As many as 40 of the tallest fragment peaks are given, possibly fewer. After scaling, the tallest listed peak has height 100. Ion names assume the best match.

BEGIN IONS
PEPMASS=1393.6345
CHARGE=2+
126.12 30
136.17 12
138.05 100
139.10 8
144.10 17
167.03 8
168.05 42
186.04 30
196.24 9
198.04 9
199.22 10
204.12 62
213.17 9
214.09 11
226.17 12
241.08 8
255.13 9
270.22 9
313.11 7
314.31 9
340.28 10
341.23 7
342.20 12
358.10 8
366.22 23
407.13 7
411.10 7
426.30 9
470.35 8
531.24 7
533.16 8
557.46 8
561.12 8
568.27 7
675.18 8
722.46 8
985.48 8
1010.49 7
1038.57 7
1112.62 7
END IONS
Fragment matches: no ion series assigned
Top hit: unidentified
Neutral mass: 2785.254 Da

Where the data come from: Origin (species): Mus musculus. MS/MS acquired on Orbitrap Fusion Lumos. Low-resolution MS/MS; allow 0.5 m/z on fragment masses.